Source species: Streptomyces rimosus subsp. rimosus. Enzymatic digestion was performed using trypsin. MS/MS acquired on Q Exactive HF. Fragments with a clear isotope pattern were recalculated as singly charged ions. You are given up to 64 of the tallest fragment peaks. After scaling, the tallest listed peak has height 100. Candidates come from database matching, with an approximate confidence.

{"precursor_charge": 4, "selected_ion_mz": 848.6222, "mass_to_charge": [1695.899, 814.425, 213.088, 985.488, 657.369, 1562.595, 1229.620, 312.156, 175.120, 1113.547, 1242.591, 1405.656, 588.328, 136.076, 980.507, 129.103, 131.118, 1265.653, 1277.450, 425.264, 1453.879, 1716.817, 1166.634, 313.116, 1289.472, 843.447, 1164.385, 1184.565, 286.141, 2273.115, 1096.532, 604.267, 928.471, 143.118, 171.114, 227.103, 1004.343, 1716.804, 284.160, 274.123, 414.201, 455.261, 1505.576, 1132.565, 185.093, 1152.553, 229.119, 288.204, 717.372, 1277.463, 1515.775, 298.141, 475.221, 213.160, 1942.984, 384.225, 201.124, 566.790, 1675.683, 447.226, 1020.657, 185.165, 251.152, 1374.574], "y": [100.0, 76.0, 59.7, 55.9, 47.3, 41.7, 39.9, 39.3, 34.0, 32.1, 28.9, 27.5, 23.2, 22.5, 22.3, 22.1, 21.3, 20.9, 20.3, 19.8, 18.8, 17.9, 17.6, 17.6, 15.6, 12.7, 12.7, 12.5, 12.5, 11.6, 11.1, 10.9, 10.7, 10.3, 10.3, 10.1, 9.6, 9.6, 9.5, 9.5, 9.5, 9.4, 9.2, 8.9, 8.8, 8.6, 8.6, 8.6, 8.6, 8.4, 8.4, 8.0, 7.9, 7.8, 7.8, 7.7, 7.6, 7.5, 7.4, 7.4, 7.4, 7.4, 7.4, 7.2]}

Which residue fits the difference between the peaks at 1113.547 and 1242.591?
Here the gap is 129.044, a match for glutamate (E) with its residue mass of 129.043.

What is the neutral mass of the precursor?
From (m/z − 1.00728) × 4 we get 3390.460 Da.

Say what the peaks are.
| m/z | ion |
|---|---|
| 175.120 | y1 |
| 288.204 | y2 |
| 425.264 | y3 |
| 588.328 | y4 |
| 717.372 | y5 |
| 814.425 | y6 |
| 928.471 | y7 |
| 985.488 | y8 |
| 1113.547 | y9 |
| 1242.591 | y10 |
| 1405.656 | y11 |
| 1716.804 | y14 |
| 274.123 | b2 |
| 1277.463 | b10 |
| 1505.576 | b12 |
| 1562.595 | b13 |
| 1675.683 | b14 |
| 286.141 | LDG internal |
| 312.156 | PDV internal |
| 475.221 | PDVY internal |
| 604.267 | PDVYE internal |
| 136.076 | imm Y |

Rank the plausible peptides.
- LC(cam)DEEDRDEDLDGIPDVYEQGNPEYHLR - firm, 99%

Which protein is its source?
Na(+)/H(+) antiporter NhaA (nhaA, A0ABY3Z116), residues 407 to 434.

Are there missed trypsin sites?
The chain stayed uncut after R7, which makes 1.

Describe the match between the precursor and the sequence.
Error in ppm: +0.4 (calculated m/z 848.6218).